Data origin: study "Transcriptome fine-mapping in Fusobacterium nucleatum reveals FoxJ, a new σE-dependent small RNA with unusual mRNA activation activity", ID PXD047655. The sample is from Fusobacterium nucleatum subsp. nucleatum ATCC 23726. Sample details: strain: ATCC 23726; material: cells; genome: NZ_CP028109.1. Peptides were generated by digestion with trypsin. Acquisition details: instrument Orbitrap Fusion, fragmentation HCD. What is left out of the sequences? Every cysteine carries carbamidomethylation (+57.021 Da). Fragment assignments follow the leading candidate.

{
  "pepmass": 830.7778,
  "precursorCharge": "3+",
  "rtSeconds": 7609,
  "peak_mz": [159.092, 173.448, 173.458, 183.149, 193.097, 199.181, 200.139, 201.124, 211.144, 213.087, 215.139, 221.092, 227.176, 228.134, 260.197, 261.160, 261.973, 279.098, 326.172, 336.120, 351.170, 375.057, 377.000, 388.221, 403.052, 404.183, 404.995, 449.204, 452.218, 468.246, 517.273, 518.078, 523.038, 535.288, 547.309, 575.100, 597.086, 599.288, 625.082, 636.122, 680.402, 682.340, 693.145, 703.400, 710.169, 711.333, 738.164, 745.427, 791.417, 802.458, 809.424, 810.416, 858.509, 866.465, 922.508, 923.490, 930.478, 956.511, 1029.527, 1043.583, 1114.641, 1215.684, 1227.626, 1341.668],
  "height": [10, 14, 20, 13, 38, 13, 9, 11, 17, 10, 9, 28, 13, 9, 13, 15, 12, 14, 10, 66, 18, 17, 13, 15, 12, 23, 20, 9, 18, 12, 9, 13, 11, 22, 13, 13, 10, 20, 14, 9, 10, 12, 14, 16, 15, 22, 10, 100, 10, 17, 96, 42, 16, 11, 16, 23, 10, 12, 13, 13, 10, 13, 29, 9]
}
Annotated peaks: y2 = 260.197, y5 = 547.309, y7 = 703.400, y8 = 866.465, y9 = 1029.527, y11 = 1227.626, y12 = 1341.668, b7 = 711.333, b9 = 923.490
Candidates, best first: {"QDPDIAAVLIINPTYYGVATDIK": "good"}
Molecular formula: C114H180N26O36
Theoretical neutral mass: 2489.3054 Da
Precursor error: +2.5 ppm
Matched intensity: 13%
Cleavages seen: 9 of 22
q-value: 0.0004
Source protein: arginase (cad, D5RE99)
Protein positions: 161-183
Precursor neutral mass: 2489.312 Da
Residues whose order the peaks leave open: Q1-A7, V8-L9, P13-T14, G17-V18, A19-D21, I22-K23